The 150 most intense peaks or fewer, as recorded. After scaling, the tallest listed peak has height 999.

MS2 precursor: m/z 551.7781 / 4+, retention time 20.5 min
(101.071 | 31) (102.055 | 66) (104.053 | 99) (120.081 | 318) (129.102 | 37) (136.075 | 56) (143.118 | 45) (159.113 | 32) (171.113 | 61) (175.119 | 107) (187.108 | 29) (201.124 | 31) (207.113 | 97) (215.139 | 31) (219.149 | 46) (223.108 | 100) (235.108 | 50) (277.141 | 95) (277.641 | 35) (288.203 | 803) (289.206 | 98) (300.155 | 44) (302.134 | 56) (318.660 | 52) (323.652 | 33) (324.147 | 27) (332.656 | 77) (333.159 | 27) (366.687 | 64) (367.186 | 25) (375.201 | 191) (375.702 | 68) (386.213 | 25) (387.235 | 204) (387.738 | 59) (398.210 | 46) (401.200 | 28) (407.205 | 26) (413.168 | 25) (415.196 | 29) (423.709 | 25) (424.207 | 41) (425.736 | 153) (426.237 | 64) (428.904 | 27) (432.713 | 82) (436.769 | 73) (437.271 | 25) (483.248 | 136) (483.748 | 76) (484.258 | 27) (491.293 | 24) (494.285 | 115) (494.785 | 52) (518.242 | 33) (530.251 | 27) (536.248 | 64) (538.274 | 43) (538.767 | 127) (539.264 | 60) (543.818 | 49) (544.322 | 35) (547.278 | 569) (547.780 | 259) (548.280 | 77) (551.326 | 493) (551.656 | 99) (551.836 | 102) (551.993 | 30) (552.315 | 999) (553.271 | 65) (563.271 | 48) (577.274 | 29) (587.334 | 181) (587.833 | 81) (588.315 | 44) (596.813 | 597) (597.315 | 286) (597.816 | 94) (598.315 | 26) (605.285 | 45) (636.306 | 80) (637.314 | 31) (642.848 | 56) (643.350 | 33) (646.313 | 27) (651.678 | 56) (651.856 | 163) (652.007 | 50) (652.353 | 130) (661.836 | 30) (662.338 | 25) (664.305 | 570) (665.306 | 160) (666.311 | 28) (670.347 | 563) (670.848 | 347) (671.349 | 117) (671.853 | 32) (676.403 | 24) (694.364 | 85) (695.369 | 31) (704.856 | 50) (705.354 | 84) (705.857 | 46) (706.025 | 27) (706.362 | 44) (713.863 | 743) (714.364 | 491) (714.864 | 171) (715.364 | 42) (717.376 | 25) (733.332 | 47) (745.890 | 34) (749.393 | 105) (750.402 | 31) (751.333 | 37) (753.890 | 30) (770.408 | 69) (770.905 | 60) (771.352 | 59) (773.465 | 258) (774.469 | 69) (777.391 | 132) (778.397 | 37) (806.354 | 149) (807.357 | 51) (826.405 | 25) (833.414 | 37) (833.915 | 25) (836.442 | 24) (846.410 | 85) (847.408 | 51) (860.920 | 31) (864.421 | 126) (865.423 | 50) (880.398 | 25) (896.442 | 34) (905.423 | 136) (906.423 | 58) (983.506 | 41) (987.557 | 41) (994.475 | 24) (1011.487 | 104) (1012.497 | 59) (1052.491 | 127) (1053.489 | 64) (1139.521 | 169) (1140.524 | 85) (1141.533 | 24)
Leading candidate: VAELADDGMESVDVPGKKTSR
Assignment confidence: high, 99%
PTMs: none
Precursor mass error: +1.9 ppm
Share of listed intensity explained: 18%
Protein match: Transcription termination factor Rho (rho, B2UQ10)
Protein positions: 63-83
Organism: Akkermansia muciniphila
Residues whose order the peaks leave open: V1-A2, G16-K17, K18-S20
Interpreted peaks: imm(E) at 102.055; imm(M) at 104.053; a2 at 143.118; b2 at 171.113; y1 at 175.119; b3 at 300.155; int SVD at 302.134; y7^2 at 387.235; y7^2 M+1 at 387.738; y8^2 at 436.769; y8^2 M+1 at 437.271; y4 at 491.293; y9^2 at 494.285; y9^2 M+1 at 494.785; y10^2 at 543.818; y10^2 M+1 at 544.322; prec-H2O^4 at 547.278; y11^2 at 587.334; y11^2 M+1 at 587.833; y12-H2O^2 at 642.848; y12-H2O^2 M+1 at 643.350; y12^2 at 651.856; y12^2 M+1 at 652.353; y6 at 676.403; y13^2 at 717.376; y14^2 at 745.890; b8 at 771.352; y7 at 773.465; y7 M+1 at 774.469; y16^2 at 860.920; y17^2 at 896.442; y9 at 987.557
Apparently also in the isolation window: SYREQISFVQDRPGHDLR/4 at m/z 551.53, with y2 at 288.203; b3 at 407.205; b4 at 536.248; y5 at 597.315; b5 at 664.305; y6 at 694.364; b6 at 777.391; b7 at 864.421; b8 at 1011.487

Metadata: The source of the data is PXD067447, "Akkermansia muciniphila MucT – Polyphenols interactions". Species: Akkermansia muciniphila ATCC BAA-835. Recorded for this sample: strain: MucT (ATCC BAA-835); material: cells; medium: basal medium; treatment: vehicle control; time: 21 h. The proteins underwent trypsin digestion. Data were collected with HCD fragmentation on Orbitrap Exploris 480.